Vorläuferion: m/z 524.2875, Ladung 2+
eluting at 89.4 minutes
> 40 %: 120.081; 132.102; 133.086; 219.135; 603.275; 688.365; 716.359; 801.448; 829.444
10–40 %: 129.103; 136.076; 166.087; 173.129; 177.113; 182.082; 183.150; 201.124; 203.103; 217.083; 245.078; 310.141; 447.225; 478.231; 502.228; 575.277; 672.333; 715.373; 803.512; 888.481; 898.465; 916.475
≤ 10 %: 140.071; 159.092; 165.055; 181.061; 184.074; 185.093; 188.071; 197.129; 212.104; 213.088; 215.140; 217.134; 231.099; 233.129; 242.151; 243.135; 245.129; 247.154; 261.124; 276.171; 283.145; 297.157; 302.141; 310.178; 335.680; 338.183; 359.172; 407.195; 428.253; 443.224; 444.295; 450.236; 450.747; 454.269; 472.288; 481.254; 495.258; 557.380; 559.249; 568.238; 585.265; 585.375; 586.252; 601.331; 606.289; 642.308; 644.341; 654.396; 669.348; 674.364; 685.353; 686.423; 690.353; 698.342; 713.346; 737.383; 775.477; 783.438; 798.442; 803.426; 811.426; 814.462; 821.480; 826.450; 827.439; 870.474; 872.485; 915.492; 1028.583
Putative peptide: DETRTIISL
Assignment confidence: 0.99
Error: -0.3 ppm | Protein match: Alkyldihydroxyacetonephosphate synthase, peroxisomal (AGPS, O00116) | Position in protein: 250-258 | Precursor neutral mass: 1046.560 Da | Residues the ladder does not order: D1-E2, T3-R4
Peak annotations: 132.102: y1 | 219.135: y2 | 245.078: b2 | 502.228: b4 | 603.275: b5 | 302.141: b5^2+ | 716.359: b6 | 829.444: b7 | 916.475: b8 | 201.124: y2-H2O | 585.265: b5-H2O | 586.252: b5-NH3 | 698.342: b6-H2O | 811.426: b7-H2O | 898.465: b8-H2O | 217.083: a2 | 575.277: a5 | 688.365: a6 | 801.448: a7 | 888.481: a8 | 472.288: int(TRTI)

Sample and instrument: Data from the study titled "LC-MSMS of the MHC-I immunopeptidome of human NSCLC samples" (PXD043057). The material is from Homo sapiens. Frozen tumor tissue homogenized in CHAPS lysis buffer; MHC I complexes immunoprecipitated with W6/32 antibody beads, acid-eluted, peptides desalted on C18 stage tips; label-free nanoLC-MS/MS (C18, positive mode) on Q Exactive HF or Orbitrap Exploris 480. Sample details: material: lung tumor tissue; clinical group: non-small cell lung carcinoma; extract: MHC class I immunoprecipitation (W6/32), eluted peptides. The peptides were measured without protease digestion.